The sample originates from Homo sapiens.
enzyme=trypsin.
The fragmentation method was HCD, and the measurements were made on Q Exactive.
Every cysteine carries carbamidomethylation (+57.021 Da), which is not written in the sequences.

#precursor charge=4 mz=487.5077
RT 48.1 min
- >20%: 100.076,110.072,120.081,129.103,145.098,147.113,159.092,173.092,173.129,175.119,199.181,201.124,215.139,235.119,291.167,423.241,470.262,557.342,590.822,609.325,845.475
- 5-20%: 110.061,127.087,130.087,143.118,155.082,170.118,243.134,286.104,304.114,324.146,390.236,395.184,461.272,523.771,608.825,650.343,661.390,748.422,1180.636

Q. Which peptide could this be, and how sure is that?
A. ATSLAWHPTHPSTVAVGSK
P(correct): 0.99
Could also be: -

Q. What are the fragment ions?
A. 147.11 [y1], 291.17 [y3], 390.24 [y4], 461.27 [y5], 661.39 [y7], 748.42 [y8], 845.48 [y9], 423.24 [y9++], 1180.64 [y12], 590.82 [y12++], 173.09 [b2], 129.10 [y1-H2O], 130.09 [y1-NH3], 650.34 [y13-H2O++], 155.08 [b2-H2O], 145.10 [a2], 173.13 [int SL-CO], 201.12 [int SL], 235.12 [int HP], 324.15 [int WH], 395.18 [int AWH], 110.07 [H immonium], 159.09 [W immonium]